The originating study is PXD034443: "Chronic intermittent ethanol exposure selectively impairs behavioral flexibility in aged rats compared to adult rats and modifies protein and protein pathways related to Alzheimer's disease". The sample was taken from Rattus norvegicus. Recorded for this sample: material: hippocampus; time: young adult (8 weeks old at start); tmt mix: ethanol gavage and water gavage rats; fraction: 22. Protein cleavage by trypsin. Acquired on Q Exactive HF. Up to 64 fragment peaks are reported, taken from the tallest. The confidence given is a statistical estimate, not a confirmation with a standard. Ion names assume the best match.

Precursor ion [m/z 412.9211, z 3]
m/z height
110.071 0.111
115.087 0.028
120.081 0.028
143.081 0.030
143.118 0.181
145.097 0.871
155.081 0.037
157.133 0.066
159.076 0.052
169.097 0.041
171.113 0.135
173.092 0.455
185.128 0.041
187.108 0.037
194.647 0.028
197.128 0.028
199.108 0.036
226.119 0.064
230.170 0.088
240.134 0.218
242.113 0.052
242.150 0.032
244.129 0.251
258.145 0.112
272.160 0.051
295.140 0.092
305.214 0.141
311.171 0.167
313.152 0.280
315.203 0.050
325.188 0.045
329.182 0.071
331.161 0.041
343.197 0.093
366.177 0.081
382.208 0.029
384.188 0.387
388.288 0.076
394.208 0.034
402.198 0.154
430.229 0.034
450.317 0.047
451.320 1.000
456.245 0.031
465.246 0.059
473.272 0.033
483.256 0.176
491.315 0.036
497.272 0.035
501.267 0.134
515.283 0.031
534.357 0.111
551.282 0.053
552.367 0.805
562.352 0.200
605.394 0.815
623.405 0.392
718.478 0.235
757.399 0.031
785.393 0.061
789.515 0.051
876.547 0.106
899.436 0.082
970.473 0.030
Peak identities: internal AA-CO (115.087), internal AA (143.081), internal AV-CO (143.118), a2 (145.097), b2-H2O (155.081), internal AI-CO (157.133), internal SA (159.076), internal VS-H2O (169.097), internal AV (171.113), b2 (173.092), internal AI (185.128), internal VS (187.108), b3-H2O (226.119), internal AVS-H2O (240.134), internal AAV (242.150), b3 (244.129), internal AVS (258.145), internal SAI (272.160), intact tag (305.214), a4 (315.203), b4-H2O (325.188), internal AAVS (329.182), b4 (343.197), b5 (430.229), y1 (451.320), a6 (473.272), b6-H2O (483.256), b6 (501.267), y2-H2O (534.357), y2 (552.367), y3-H2O (605.394), y3 (623.405), y4-H2O (718.478), y5-H2O (789.515), y6-H2O (876.547)
Interpretation: TAAVSAIATK[TMTpro]
Est. probability: 99%
Alternative assignments: none
Molecular formula: C48[13C]7H98N12[15N]2O17; Calculated monoisotopic mass: 1235.7410 Da; Error: +0.4 ppm; Share of listed intensity explained: 74%; Cleavages seen: 8 of 9; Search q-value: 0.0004; Observed mass: 1235.741 Da; Residues the ladder does not order: T1-A2